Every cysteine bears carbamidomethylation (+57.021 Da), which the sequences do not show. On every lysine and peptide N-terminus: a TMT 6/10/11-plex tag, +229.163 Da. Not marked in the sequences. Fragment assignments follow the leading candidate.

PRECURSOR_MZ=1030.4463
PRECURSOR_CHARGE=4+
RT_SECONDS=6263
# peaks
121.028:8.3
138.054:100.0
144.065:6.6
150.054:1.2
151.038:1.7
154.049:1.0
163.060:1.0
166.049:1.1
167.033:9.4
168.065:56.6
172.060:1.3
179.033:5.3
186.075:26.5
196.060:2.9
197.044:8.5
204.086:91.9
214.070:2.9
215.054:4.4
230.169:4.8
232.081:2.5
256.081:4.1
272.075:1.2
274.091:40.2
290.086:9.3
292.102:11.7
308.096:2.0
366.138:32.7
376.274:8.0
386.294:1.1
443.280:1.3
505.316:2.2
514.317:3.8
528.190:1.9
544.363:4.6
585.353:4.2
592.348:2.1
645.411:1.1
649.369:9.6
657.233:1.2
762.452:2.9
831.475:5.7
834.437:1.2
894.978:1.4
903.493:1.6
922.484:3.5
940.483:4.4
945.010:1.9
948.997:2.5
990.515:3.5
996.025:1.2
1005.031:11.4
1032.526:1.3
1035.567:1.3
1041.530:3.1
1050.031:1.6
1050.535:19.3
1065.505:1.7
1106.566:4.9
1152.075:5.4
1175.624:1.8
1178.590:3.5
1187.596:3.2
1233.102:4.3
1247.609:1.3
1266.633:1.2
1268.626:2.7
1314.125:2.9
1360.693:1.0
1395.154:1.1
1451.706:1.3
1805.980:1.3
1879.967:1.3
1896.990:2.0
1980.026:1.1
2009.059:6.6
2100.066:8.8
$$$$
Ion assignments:
376.274	y1 +K
505.316	y2 +E
592.348	y3 +S
649.369	y4 +G
762.452	y5 +I
922.484	y6 +C
1035.567	y7 +L
1266.633	y9 +CA
138.054	oxonium HexNAc fragment
144.065	oxonium HexNAc fragment
168.065	oxonium HexNAc-2H2O
186.075	oxonium HexNAc-H2O
204.086	oxonium HexNAc
274.091	oxonium NeuAc-H2O
290.086	oxonium NeuGc-H2O
292.102	oxonium NeuAc
308.096	oxonium NeuGc
366.138	oxonium HexHexNAc
528.190	oxonium Hex2HexNAc
657.233	oxonium HexHexNAcNeuAc
948.997	Y0^2+
1050.535	Y1^2+
1152.075	Y2^2+
1233.102	Y3^2+
1314.125	Y4^2+
1395.154	Y5^2+
1896.990	Y0
2100.066	Y1
230.169	intact tag
Putative peptide: N[Glycan:HexNAc4Hex5NeuAc1NeuGc1]SSLCALCIGSEK via the M+1 peak
Confidence: good, 90%
Modified residues: an N-glycan of composition HexNAc4Hex5NeuAc1NeuGc1 on N1 | Calculated monoisotopic mass: 4116.7524 Da | Backbone bonds with an ion: 8 of 12 | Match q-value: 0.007 | Source protein: Serotransferrin (TF, Q29443) | Location: 514-526 | Organism: Bos taurus | Measured neutral mass: 4117.756 Da (M+1 peak) | Order not fixed by the main ion series: N1-L4, C5-A6

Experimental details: Sample: Homo sapiens. Sample conditions: material: cells; medium: IMDM with GlutaMAX and 10% fetal bovine serum; extract: pSer/pThr phosphopeptides (Ti4+-IMAC). Digestion: trypsin. Mass spectrometer Q Exactive Plus, fragmentation HCD.